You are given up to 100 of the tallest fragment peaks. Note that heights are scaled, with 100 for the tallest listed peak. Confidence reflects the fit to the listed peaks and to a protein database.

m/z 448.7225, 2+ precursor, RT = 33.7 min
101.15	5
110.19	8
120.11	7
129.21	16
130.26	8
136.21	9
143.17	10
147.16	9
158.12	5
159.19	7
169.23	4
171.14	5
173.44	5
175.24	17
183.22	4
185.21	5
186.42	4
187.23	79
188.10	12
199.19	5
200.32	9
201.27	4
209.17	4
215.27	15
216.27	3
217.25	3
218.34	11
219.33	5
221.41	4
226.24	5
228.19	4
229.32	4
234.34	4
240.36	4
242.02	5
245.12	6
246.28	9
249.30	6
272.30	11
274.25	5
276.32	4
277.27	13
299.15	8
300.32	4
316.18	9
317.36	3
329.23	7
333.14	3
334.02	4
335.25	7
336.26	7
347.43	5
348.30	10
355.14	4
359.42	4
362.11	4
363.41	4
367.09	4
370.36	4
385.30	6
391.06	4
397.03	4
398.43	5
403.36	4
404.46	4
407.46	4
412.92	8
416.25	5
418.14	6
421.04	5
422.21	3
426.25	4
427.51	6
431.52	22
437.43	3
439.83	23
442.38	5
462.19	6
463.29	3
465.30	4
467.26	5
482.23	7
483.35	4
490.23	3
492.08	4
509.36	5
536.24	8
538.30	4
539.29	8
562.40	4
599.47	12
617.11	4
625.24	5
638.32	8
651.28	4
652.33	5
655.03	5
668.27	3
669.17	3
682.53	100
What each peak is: {"147.16": "y1", "218.34": "y2", "347.43": "y3", "682.53": "y6", "215.27": "b2", "272.30": "b3", "129.21": "y1-H2O", "200.32": "y2-H2O", "187.23": "a2", "439.83": "prec-H2O++", "136.21": "imm. Y"}
Ranked matches: {"TLGYDEAK": 0.99}
Modifications: none | Elemental formula: C39H61N9O15 | Calculated mass: 895.4287 Da | Precursor mass error: +1.9 ppm | Matched intensity: 36% | Backbone bonds with an ion: 5 of 7 | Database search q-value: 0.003 | Order not fixed by the main ion series: T1-L2, Y4-D5

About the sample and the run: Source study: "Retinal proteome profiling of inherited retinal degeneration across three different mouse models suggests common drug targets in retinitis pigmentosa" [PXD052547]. Sample: Mus musculus. Protein cleavage by trypsin. Spectra from Orbitrap Fusion Lumos, fragmentation method HCD. Low-resolution MS/MS; allow 0.5 m/z on fragment masses.